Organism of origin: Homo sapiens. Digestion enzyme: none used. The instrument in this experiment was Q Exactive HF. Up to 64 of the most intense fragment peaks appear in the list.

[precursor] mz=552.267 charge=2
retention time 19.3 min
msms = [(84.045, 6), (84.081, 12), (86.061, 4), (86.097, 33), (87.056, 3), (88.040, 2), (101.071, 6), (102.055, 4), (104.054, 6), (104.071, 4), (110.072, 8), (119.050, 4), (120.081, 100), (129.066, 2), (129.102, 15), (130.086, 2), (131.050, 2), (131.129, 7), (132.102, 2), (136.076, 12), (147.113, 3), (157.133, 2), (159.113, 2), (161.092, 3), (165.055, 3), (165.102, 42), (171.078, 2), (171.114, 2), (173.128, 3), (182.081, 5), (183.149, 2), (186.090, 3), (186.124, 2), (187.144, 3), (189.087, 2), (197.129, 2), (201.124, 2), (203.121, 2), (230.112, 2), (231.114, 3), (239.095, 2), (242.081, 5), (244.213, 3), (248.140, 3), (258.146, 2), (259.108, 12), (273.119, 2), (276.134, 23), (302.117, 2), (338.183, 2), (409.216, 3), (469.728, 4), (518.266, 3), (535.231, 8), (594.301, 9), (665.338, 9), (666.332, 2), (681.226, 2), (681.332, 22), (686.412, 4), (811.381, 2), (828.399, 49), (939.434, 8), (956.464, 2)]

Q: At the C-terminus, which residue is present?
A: Tyrosine, Y.

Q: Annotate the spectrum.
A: y1 +Y (182.08), y2 +R (338.18), y3 +A (409.22), y5 +GQ (594.30), y6 +S (681.33), y7 +F (828.40), y8 +Q (956.46), b2 +FQ (276.13), y7-NH3 (811.38), y8-NH3 (939.43), y8-H2O++ (469.73), b2-NH3 (259.11), a2 (248.14), int SGQ (273.12), imm(Q-NH3) (84.05), imm(Q) (101.07), imm(F) (120.08), imm(Y) (136.08)

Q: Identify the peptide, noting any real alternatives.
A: FQFSGQARY
Match confidence: 99%

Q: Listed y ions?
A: y1, y2, y3, y5, y6, y7 and y8.

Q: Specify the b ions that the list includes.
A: b2.